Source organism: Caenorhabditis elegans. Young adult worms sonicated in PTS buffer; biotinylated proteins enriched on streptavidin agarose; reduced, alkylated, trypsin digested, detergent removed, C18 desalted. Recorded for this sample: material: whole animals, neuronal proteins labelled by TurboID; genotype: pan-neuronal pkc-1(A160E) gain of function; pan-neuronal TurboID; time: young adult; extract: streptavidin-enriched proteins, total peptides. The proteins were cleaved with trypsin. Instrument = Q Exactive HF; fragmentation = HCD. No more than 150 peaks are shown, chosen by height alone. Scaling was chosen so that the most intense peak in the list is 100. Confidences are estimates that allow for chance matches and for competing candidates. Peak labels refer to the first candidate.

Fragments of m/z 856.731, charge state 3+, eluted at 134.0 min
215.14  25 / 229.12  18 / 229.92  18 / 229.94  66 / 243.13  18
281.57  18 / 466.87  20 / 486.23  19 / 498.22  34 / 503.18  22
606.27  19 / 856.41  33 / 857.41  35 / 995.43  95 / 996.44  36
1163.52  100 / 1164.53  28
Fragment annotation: 606.27 -> y5 | 995.43 -> y8 +PYE | 498.22 -> y8++ | 1163.52 -> y10 +PA | 243.13 -> b2 +EI | 486.23 -> b4 +WG | 215.14 -> a2 | 229.12 -> ID internal | 996.44 -> y8 isotope | 1164.53 -> y10 isotope
First choice: EIWGIDQFESSLPAPYENEKSE, probability 0.60 / other, probability 0.40